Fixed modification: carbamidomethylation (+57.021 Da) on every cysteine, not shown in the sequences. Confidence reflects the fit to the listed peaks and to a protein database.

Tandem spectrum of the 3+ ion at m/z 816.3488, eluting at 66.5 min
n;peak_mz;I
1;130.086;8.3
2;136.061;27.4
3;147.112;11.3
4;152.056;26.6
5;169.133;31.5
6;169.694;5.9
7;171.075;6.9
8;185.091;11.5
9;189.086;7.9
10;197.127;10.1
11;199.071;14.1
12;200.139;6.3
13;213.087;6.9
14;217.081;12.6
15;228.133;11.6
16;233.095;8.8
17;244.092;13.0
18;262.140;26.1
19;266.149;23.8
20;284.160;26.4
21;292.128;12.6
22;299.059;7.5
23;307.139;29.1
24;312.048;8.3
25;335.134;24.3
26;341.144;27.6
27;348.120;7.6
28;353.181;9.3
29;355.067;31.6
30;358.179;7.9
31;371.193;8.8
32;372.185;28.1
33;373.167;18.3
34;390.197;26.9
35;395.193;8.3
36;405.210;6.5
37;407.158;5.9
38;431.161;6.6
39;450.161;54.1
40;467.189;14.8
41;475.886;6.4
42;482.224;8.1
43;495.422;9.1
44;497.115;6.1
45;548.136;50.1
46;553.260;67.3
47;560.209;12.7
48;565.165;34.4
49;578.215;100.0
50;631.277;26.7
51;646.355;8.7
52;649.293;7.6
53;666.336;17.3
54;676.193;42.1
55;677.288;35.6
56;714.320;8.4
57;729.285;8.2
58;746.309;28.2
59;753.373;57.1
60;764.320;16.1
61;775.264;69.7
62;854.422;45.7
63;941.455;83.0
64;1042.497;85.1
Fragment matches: 130.09 y1-NH3; 147.11 y1; 169.13 int. PV-CO; 171.08 int. TS-H2O; 185.09 int. SP; 189.09 int. TS; 197.13 int. PV; 199.07 int. SE-H2O; 200.14 int. QV-CO; 213.09 int. PD; 217.08 int. SE; 228.13 int. QV; 233.10 int. MT; 244.09 int. DQ; 262.14 y2; 266.15 int. VSP-H2O; 284.16 int. VSP; 292.13 int. YQ; 335.13 b4-H3PO4; 341.14 int. PDQ; 348.12 int. SEM; 371.19 int. SPVS; 372.19 y3-H2O; 373.17 y3-NH3; 390.20 y3; 405.21 int. LYQ; 450.16 b5-H3PO4; 548.14 b5; 553.26 y4; 578.22 b6-H3PO4; 666.34 y5; 676.19 b6; 677.29 b7-H3PO4; 753.37 y6; 764.32 b8-H3PO4; 775.26 b7; 854.42 y7; 941.46 y8; 1042.50 y9
Top candidate: [Gln->pyro-Glu]-QGS[Phospho]PDQVSPVSEMTSTSLYQDK
Confidence: 99%
Modifications: cyclisation to pyroglutamate on the N-terminus and phosphorylation on S3
Molecular formula: C99H156N25O43PS
Mass error: -0.1 ppm
Backbone bonds with an ion: 12 of 21
Protein: Microtubule-associated protein 1B (MAP1B, P46821)
Stretches of unproven order: Q1-D5, S8-M13

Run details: The origin of the sample is Homo sapiens. Sample details: material: cancer cell line. Enzyme used for proteolysis: trypsin. Instrument of acquisition: Q Exactive Plus.